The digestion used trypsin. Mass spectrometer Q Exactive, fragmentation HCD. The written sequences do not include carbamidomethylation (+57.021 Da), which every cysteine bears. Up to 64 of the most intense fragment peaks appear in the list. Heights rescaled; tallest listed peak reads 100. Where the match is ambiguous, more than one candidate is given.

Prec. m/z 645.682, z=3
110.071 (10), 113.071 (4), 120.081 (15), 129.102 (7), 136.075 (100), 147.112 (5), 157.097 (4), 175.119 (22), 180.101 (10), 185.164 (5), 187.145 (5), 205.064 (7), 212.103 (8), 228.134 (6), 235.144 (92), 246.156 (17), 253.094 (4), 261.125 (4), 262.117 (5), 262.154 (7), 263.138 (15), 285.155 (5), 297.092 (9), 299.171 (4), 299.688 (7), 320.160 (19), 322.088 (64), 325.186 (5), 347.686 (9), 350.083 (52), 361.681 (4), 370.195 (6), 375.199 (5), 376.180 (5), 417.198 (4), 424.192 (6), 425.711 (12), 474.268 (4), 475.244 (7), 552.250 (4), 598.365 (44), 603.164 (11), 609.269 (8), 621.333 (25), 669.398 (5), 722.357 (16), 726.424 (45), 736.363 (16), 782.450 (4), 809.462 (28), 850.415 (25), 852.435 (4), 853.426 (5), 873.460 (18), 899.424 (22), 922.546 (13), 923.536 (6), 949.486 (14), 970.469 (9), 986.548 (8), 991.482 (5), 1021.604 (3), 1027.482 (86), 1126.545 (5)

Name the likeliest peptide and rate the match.
ASHQQGLQVLM[+15.9949]GAPNIVR
Reliability: 99%

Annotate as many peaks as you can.
726.424 [y7] | 598.365 [y5] | 809.462 [y8-CH4SO] | 850.415 [b8] | 175.119 [y1] | 873.460 [y8] | 722.357 [b7] | 949.486 [b9] | 922.546 [y9-CH4SO] | 425.711 [b8^2] | 110.071 [immonium H] | 986.548 [y9] | 609.269 [b6] | 475.244 [b9^2] | 299.688 [y5^2] | 424.192 [b4] | 325.186 [int(PNI)] | 669.398 [y6] | 361.681 [b7^2] | 552.250 [b5] | 417.198 [b8-NH3^2] | 299.171 [int(QGL)]

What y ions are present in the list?
y1, y5, y6, y7, y8 and y9.